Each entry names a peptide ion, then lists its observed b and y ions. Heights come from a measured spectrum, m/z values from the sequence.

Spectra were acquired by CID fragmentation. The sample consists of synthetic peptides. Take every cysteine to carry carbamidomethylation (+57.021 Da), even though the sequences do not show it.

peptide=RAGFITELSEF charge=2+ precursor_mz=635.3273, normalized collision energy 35
295.129 15 y2
382.161 26 y3
388.208 4 b7²⁺
432.235 7 b4
444.751 35 b8²⁺
488.267 22 b9²⁺
495.245 19 y4
545.319 37 b5
552.788 54 b10²⁺
624.288 9 y5
646.367 19 b6
725.335 20 y6
775.410 50 b7
838.419 4 y7
888.494 100 b8
975.526 52 b9
1104.568 52 b10

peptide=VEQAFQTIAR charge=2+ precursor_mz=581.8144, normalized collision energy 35
175.119 6 y1
229.118 22 b2
246.156 30 y2
294.677 1 y5²⁺
357.177 32 b3
359.240 19 y3
368.211 2 y6²⁺
403.730 1 y7²⁺
428.214 27 b4
460.288 48 y4
467.759 100 y8²⁺
532.280 22 y9²⁺
575.282 9 b5
588.346 41 y5
703.341 20 b6
735.415 87 y6
804.389 8 b7
806.452 71 y7
917.473 25 b8
934.510 59 y8
988.510 9 b9

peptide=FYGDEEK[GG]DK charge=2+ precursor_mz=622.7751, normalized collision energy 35
262.140 2 y2
311.139 13 b2
368.160 3 b3
467.709 4 y7²⁺
483.187 5 b4
504.278 7 y3
549.241 19 y8²⁺
633.320 8 y4
741.273 2 b6
762.363 10 y5
877.390 7 y6
934.411 100 y7
983.411 3 b7
1097.475 4 y8
1098.438 5 b8

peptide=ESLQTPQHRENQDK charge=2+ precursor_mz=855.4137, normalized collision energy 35
504.241 5 y4
559.272 2 b5
576.281 5 y9²⁺
626.805 11 y10²⁺
633.284 4 y5
660.818 4 b11²⁺
690.834 4 y11²⁺
724.847 9 b12²⁺
747.376 4 y12²⁺
782.361 100 b13²⁺
784.384 1 b7
789.385 15 y6
790.892 16 y13²⁺
921.442 6 b8
926.444 9 y7
1077.544 7 b9
1151.555 48 y9
1206.586 7 b10
1252.603 12 y10
1320.629 4 b11

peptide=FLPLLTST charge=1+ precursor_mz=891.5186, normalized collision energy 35
358.213 2 b3
421.229 2 y4
471.297 11 b4
584.381 44 b5
631.366 100 y6
685.428 73 b6
744.450 9 y7
772.460 43 b7

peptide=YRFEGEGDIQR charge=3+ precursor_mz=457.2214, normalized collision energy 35
175.119 11 y1
208.634 9 y3²⁺
266.148 8 y4²⁺
294.659 37 y5²⁺
298.645 9 b4²⁺
303.178 60 y2
320.172 7 b2
327.156 8 b5²⁺
359.180 6 y6²⁺
387.691 14 y7²⁺
391.677 100 b6²⁺
416.262 47 y3
420.188 22 b7²⁺
467.240 2 b3
477.701 50 b8²⁺
525.746 12 y9²⁺
531.289 27 y4
534.243 21 b9²⁺
588.310 83 y5
596.283 25 b4
598.273 19 b10²⁺
603.797 2 y10²⁺
653.304 12 b5
717.353 3 y6
774.374 4 y7
782.347 33 b6
839.368 5 b7
954.395 10 b8